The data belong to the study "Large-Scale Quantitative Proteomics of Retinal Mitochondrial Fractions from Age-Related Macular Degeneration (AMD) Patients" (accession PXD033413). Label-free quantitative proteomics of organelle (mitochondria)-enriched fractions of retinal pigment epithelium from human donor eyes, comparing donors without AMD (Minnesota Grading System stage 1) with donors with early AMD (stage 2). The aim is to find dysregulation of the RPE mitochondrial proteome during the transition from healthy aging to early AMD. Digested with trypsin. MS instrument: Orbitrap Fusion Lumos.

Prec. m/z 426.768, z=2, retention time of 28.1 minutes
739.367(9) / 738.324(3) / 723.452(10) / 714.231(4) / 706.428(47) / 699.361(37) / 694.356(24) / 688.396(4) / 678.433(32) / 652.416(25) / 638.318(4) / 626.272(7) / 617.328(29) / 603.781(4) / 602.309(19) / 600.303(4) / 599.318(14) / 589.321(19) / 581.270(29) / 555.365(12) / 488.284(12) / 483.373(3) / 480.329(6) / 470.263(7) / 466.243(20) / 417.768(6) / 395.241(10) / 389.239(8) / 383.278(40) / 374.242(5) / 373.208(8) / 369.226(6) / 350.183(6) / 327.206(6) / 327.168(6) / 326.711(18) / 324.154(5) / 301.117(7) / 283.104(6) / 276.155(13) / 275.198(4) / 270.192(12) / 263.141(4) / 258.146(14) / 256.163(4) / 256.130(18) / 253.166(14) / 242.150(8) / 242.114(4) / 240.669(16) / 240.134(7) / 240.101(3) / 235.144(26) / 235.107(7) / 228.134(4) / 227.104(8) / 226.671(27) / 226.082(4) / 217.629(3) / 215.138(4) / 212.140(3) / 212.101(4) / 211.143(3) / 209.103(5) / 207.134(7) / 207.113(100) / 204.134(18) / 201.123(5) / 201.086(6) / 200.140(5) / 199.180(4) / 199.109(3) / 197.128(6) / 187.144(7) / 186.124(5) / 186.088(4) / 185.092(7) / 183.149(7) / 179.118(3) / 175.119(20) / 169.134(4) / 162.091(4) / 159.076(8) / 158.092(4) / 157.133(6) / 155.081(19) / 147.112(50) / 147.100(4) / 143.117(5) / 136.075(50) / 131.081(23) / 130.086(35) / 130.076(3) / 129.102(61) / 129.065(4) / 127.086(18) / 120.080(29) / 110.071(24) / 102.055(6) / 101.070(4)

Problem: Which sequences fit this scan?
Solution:
1. LRLPPEK [secure, 98%]

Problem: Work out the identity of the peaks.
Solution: 147.112 y1; 276.155 y2; 373.208 y3; 470.263 y4; 270.192 b2; 383.278 b3; 480.329 b4; 240.669 b4++; 706.428 b6; 129.102 y1-H2O; 130.086 y1-NH3; 258.146 y2-H2O; 253.166 b2-NH3; 678.433 a6; 417.768 prec-H2O++; 324.154 PPE internal; 102.055 immonium E

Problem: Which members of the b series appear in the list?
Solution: b2, b3, b4 and b6.

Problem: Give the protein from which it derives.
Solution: 3-ketoacyl-CoA thiolase, peroxisomal (ACAA1, P09110), residues 359 to 365.

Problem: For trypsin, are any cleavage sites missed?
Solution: 1 missed: after R2.